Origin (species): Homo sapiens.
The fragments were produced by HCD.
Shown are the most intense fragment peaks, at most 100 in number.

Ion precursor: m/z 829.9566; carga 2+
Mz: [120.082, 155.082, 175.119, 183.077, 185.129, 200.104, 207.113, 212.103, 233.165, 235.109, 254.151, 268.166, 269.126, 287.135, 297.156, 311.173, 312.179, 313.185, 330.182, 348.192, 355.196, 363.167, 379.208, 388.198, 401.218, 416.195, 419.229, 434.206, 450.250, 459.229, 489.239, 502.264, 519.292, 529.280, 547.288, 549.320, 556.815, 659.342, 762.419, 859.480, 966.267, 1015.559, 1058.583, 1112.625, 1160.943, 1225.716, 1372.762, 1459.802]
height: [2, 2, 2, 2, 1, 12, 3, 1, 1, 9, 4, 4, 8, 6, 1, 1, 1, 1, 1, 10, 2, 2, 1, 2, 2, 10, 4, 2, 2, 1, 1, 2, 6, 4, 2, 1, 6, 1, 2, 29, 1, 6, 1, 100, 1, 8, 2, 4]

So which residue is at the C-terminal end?
Arginine [R].

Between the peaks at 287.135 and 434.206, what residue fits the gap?
gap=147.071; residue=phenylalanine (F); residue mass=147.068

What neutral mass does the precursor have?
With 1.00728 as the proton mass, (m/z − 1.00728) × 2 = 1657.899 Da.

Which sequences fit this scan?
AQSFLPGVPNVVAGFR
Estimated confidence: 99%
Competing matches: none in contention

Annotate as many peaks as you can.
175.12 y1, 379.21 y3, 450.25 y4, 549.32 y5, 762.42 y7, 859.48 y8, 1015.56 y10, 1112.63 y11, 556.82 y11^2, 1225.72 y12, 1372.76 y13, 1459.80 y14, 200.10 b2, 287.14 b3, 434.21 b4, 547.29 b5, 183.08 b2-NH3, 269.13 b3-H2O, 416.20 b4-H2O, 529.28 b5-H2O, 519.29 a5, 155.08 PG internal, 207.11 SF-CO internal, 212.10 PN internal, 235.11 SF internal, 254.15 PGV internal, 268.17 LPG internal, 311.17 VPN internal, 313.19 NVV internal, 330.18 SFL-H2O internal, 348.19 SFL internal, 363.17 QSF internal, 120.08 imm(F)

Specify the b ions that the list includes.
b2, b3, b4 and b5.

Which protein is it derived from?
Decapping and exoribonuclease protein (DXO, O77932), residues 279 to 294.

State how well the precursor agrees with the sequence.
Taking 829.9543 as the calculated m/z, the error equals +2.8 ppm.